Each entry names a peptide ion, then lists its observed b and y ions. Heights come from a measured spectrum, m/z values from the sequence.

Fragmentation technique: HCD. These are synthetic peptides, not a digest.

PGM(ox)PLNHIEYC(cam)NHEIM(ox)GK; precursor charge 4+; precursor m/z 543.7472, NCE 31
147.113 : 24 y1
155.081 : 30 b2
204.134 : 18 y2
302.117 : 31 b3
351.170 : 7 y3
365.681 : 11 y6++
382.181 : 36 b7++
438.723 : 12 b8++
464.254 : 18 y4
503.245 : 15 b9++
512.254 : 15 b5
516.231 : 42 y12+++
527.231 : 10 b13+++
554.245 : 15 y13+++
570.245 : 15 b14+++
584.250 : 16 y9++
593.296 : 21 y5
624.291 : 100 y15+++
626.297 : 21 b6
648.771 : 38 y10++
673.302 : 26 y16+++
692.310 : 25 y17+++
705.313 : 41 y11++
730.355 : 12 y6
763.356 : 18 b7
830.864 : 12 y13++
935.932 : 17 y15++

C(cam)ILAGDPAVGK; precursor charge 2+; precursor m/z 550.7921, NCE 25
147.113 : 5 y1
204.134 : 8 y2
274.122 : 65 b2
303.203 : 3 y3
387.206 : 27 b3
414.235 : 2 y9++
458.243 : 10 b4
470.777 : 1 y10++
471.293 : 24 y5
515.265 : 1 b5
586.320 : 2 y6
630.292 : 4 b6
643.341 : 37 y7
714.378 : 51 y8
798.381 : 1 b8
827.462 : 100 y9
897.450 : 8 b9
940.546 : 2 y10
954.471 : 6 b10

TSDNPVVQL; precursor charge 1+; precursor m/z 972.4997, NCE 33
189.087 : 17 b2
260.160 : 23 y2
304.114 : 31 b3
359.229 : 18 y3
418.157 : 100 b4
515.210 : 90 b5
555.350 : 34 y5
614.278 : 76 b6
713.346 : 53 b7

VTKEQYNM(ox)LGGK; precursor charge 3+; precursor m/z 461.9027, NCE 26
147.113 : 2 y1
201.123 : 7 b2
204.134 : 3 y2
261.156 : 8 y3
293.663 : 1 b5++
318.163 : 1 y6++
329.218 : 1 b3
374.240 : 8 y4
375.195 : 1 b6++
399.694 : 2 y7++
432.217 : 2 b7++
458.261 : 1 b4
505.734 : 2 b8++
521.275 : 7 y5
528.245 : 1 y9++
586.320 : 4 b5
592.292 : 36 y10++
619.298 : 1 b11++
635.318 : 12 y6
642.816 : 100 y11++
749.383 : 2 b6
798.381 : 4 y7
863.426 : 1 b7
926.440 : 3 y8
1010.461 : 1 b8
1055.483 : 8 y9

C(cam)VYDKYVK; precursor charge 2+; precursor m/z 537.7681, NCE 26
147.113 : 30 y1
246.181 : 8 y2
260.106 : 48 b2
408.219 : 5 y6++
409.245 : 9 y3
415.181 : 1 b6++
423.170 : 6 b3
457.753 : 4 y7++
464.715 : 1 b7++
537.340 : 22 y4
652.366 : 15 y5
666.292 : 5 b5
815.430 : 100 y6
829.355 : 13 b6
914.498 : 6 y7
928.423 : 19 b7

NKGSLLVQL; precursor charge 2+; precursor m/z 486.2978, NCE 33
132.102 : 28 y1
260.160 : 22 y2
300.167 : 3 b3
307.187 : 4 b6++
359.229 : 4 y3
387.199 : 6 b4
500.283 : 34 b5
613.367 : 100 b6
712.435 : 42 b7
729.451 : 2 y7
840.494 : 10 b8

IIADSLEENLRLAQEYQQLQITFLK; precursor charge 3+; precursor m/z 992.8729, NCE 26
147.113 : 8 y1
227.175 : 71 b2
260.197 : 7 y2
298.213 : 13 b3
407.265 : 13 y3
413.239 : 10 b4
495.803 : 1 y8++
500.271 : 14 b5
508.313 : 22 y4
559.832 : 1 y9++
613.356 : 5 b6
621.397 : 10 y5
627.838 : 6 b11++
641.364 : 2 y10++
684.380 : 3 b12++
705.885 : 1 y11++
719.899 : 3 b13++
742.398 : 4 b7
749.456 : 15 y6
769.914 : 1 y12++
783.928 : 3 b14++
848.449 : 7 b15++
861.975 : 1 y14++
862.540 : 13 y7
871.441 : 2 b8
929.981 : 3 b16++
940.025 : 10 y15++
985.484 : 2 b9
990.598 : 15 y8
994.010 : 4 b17++
996.568 : 4 y16++
1053.589 : 9 y17++
1058.039 : 4 b18++
1098.568 : 2 b10
1114.582 : 3 b19++
1118.110 : 18 y18++
1178.611 : 1 b20++
1182.632 : 35 y19++
1235.153 : 1 b21++
1239.174 : 14 y20++
1254.669 : 4 b11
1281.720 : 10 y10
1282.690 : 27 y21++
1285.677 : 1 b22++
1340.203 : 24 y22++
1359.211 : 1 b23++
1375.722 : 100 y23++
1410.763 : 6 y11
1432.264 : 6 y24++
1438.790 : 7 b13
1538.821 : 4 y12
1566.849 : 3 b14
1609.858 : 1 y13
1695.891 : 2 b15
1722.943 : 1 y14
1858.954 : 1 b16

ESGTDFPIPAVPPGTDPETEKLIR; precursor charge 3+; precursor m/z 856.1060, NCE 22
175.119 : 1 y1
217.082 : 1 b2
274.103 : 1 b3
375.151 : 2 b4
490.178 : 5 b5
493.287 : 6 y8++
529.382 : 1 y4
550.801 : 1 y9++
601.325 : 1 y10++
629.836 : 1 y11++
637.246 : 14 b6
678.362 : 1 y12++
726.888 : 100 y13++
734.299 : 1 b7
776.422 : 4 y14++
811.941 : 1 y15++
847.383 : 12 b8
860.467 : 59 y16++
917.009 : 3 y17++
944.436 : 1 b9
965.536 : 42 y18++
985.568 : 3 y8
1015.473 : 2 b10
1039.070 : 8 y19++
1096.583 : 5 y20++
1100.595 : 1 y9
1114.542 : 10 b11
1147.107 : 1 y21++
1175.618 : 1 y22++
1258.664 : 1 y11
1355.717 : 2 y12
1452.769 : 9 y13

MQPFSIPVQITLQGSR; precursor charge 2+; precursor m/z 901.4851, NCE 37
175.119 : 5 y1
260.106 : 12 b2
262.151 : 1 y2
319.172 : 2 y3
357.159 : 1 b3
447.231 : 3 y4
560.315 : 1 y5
661.363 : 6 y6
774.447 : 4 y7
902.505 : 5 y8
1001.574 : 4 y9
1098.627 : 100 y10
1211.711 : 7 y11
1298.743 : 12 y12
1445.811 : 3 y13
1542.864 : 17 y14

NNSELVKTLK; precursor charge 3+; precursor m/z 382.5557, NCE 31
147.113 : 98 y1
181.126 : 5 y3++
229.093 : 11 b2
245.173 : 38 y4++
260.197 : 32 y2
294.708 : 46 y5++
351.250 : 69 y6++
361.245 : 100 y3
415.771 : 19 y7++
459.287 : 33 y8++
489.340 : 85 y4
588.408 : 70 y5
701.492 : 58 y6
830.535 : 11 y7
917.567 : 4 y8

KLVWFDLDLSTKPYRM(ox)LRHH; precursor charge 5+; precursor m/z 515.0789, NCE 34
156.077 : 100 y1
225.122 : 4 y3++
242.186 : 4 b2
341.255 : 9 b3
481.254 : 9 y11+++
518.949 : 7 y12+++
527.334 : 9 b4
557.291 : 11 y13+++
562.321 : 2 y4
563.290 : 12 y8++
594.986 : 6 y14+++
627.338 : 6 y9++
633.328 : 5 y15+++
677.862 : 6 y10++
682.351 : 6 y16+++
721.378 : 11 y11++
777.920 : 6 y12++
789.429 : 7 b6
835.433 : 8 y13++

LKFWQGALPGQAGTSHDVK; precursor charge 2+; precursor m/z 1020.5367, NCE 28
242.186 : 8 b2
246.181 : 7 y2
361.208 : 3 y3
389.255 : 9 b3
498.267 : 7 y4
575.334 : 6 b4
585.299 : 3 y5
686.347 : 6 y6
703.393 : 15 b5
743.368 : 8 y7
814.405 : 10 y8
826.413 : 8 y16++
831.451 : 11 b7
897.950 : 26 b17++
899.947 : 16 y17++
944.535 : 59 b8
947.484 : 18 b18++
963.995 : 3 y18++
999.485 : 3 y10
1096.538 : 100 y11
1209.622 : 16 y12
1280.659 : 7 y13
1337.681 : 25 y14
1465.739 : 3 y15

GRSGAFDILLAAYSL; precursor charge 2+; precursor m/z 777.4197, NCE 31
132.102 : 16 y1
214.130 : 3 b2
219.134 : 100 y2
301.162 : 1 b3
358.183 : 1 b4
382.197 : 28 y3
402.704 : 27 b8++
429.220 : 4 b5
453.234 : 4 y4
459.246 : 83 b9++
515.788 : 65 b10++
524.271 : 4 y5
551.306 : 42 b11++
576.289 : 6 b6
586.825 : 9 b12++
637.356 : 2 y6
691.316 : 34 b7
711.872 : 2 b14++
750.440 : 1 y7
804.400 : 33 b8
917.484 : 53 b9
1030.568 : 26 b10
1101.605 : 30 b11
1172.642 : 57 b12
1335.706 : 12 b13
1422.738 : 1 b14

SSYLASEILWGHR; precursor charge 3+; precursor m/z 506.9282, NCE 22
175.071 : 19 b2
175.119 : 1 y1
278.143 : 1 y4++
312.178 : 2 y2
334.685 : 3 y5++
338.135 : 9 b3
369.199 : 8 y3
391.227 : 2 y6++
451.219 : 5 b4
455.748 : 2 y7++
499.264 : 12 y8++
522.256 : 1 b5
534.783 : 61 y9++
555.279 : 13 y4
591.325 : 61 y10++
668.363 : 8 y5
672.857 : 100 y11++
716.373 : 15 y12++
738.330 : 1 b7
781.447 : 2 y6
851.415 : 1 b8
910.489 : 1 y7
997.521 : 2 y8
1068.558 : 3 y9